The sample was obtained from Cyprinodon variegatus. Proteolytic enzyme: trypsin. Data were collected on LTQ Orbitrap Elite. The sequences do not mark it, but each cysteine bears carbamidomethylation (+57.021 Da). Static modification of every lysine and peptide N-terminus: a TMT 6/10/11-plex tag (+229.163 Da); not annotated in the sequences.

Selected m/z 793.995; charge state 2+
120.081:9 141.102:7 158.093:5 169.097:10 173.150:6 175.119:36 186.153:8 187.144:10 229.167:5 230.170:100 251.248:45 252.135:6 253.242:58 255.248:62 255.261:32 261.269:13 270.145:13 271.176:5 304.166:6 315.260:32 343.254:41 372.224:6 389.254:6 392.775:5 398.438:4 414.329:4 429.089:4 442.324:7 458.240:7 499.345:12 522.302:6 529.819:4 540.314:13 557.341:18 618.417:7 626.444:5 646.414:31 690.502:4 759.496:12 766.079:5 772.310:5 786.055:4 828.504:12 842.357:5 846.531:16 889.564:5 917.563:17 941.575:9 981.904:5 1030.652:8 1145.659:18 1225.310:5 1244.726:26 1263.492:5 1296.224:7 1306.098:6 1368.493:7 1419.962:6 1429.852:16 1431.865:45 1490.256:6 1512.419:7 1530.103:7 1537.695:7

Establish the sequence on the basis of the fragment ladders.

A neutral mass of 1585.975 Da follows from the precursor at m/z 793.995 with charge 2+.

Stepping through the y ions from the C-terminus, beginning from water plus a proton (19.018):
y1 175.119: +156.101 = R
y3 389.254: +214.135 = a gap consistent with L/I + T
y5 557.341: +168.087 = a gap consistent with A + P
y 828.504: +271.163 = a stretch of undetermined residues
y 941.575: +113.071 = L/I
y 1145.659: +204.084 = a gap consistent with F + G
y 1244.726: +99.067 = V
Gap between the last y ion and the whole peptide (MH+): 342.26 = L/I with the terminal +229.16

For the b series, read from the N-terminus and start from a proton (1.007):
b1 343.254: +342.247 = L/I with the terminal +229.16
b2 442.324: +99.070 = V
b3 499.345: +57.021 = G
b4 646.414: +147.069 = F
b5 759.496: +113.082 = L/I
b6 846.531: +87.035 = S
b7 917.563: +71.032 = A
b8 1030.652: +113.089 = L/I

Together the steps give LVGFLSAL[168.087][214.135]R, with each open stretch written as its mass. Mass does not tell L from I, so L stands for either.

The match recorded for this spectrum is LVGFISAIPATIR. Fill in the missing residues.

PA weighs 168.090, for the gap of 168.087.
TI weighs 214.132, for the gap of 214.135.
Calculated mass 1585.976 Da; observed 1585.975 Da.

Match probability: 99%
Annotation: imm. F (120.081), y1-NH3 (158.093), y1 (175.119), intact tag (230.170), int. PAT-H2O (252.135), int. PAT (270.145), y2-NH3 (271.176), int. VGF (304.166), a1 (315.260), b1 (343.254), y3-NH3 (372.224), y3 (389.254), a2 (414.329), b2 (442.324), b3 (499.345), y5-NH3 (540.314), y5 (557.341), a4 (618.417), b4 (646.414), b5 (759.496), y8 (828.504), b6 (846.531), b7 (917.563), y9 (941.575), b8 (1030.652), y11 (1145.659), y12 (1244.726)